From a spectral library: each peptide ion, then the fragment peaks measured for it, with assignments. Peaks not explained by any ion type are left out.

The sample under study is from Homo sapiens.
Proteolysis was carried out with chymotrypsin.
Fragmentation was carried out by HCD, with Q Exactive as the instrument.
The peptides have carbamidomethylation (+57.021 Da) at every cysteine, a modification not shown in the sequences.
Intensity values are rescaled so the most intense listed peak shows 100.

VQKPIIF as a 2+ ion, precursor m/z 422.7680
120.081: 96 (imm. F)
166.086: 100 (y1)
183.149: 17 (int. PI-CO)
200.139: 6 (a2)
211.108: 15 (b2-NH3)
211.144: 29 (int. PI)
226.155: 8 (int. KP)
228.134: 41 (b2)
279.170: 23 (y2)
283.686: 5 (b5(2+))
324.228: 30 (int. PII)
339.239: 30 (int. KPI)
356.229: 5 (b3)
452.324: 30 (int. KPII)
489.307: 31 (y4)
538.373: 5 (a5)
566.366: 33 (b5)
617.403: 41 (y5)
679.451: 12 (b6)
728.438: 17 (y6-NH3)
745.458: 10 (y6)
Reliability: confident

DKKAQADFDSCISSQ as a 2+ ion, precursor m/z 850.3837
120.081: 9 (imm. F)
130.050: 24 (y1-NH3)
133.043: 7 (imm. C(cam))
147.076: 100 (y1)
216.098: 13 (y2-H2O)
217.082: 15 (y2-NH3)
226.118: 15 (b2-H2O)
234.108: 70 (y2)
244.129: 11 (b2)
248.070: 9 (int. SC)
303.130: 15 (y3-H2O)
321.140: 37 (y3)
361.153: 10 (int. SCI)
372.224: 6 (b3)
434.224: 10 (y4)
443.264: 9 (b4)
448.187: 6 (int. SCIS)
571.320: 15 (b5)
624.770: 7 (b11-H2O(2+))
633.775: 17 (b11(2+))
642.357: 17 (b6)
690.314: 19 (b12(2+))
724.831: 8 (b13-H2O(2+))
733.833: 16 (b13(2+))
768.343: 8 (b14-H2O(2+))
777.346: 11 (b14(2+))
841.376: 10 (precursor-H2O(2+))
841.874: 12 (precursor-NH3(2+))
904.456: 14 (b8)
1019.477: 25 (b9)
1106.513: 13 (b10)
1266.544: 30 (b11)
1351.631: 12 (a12)
1379.626: 46 (b12)
1448.641: 8 (b13-H2O)
1466.659: 22 (b13)
1553.696: 11 (b14)
Reliability: confident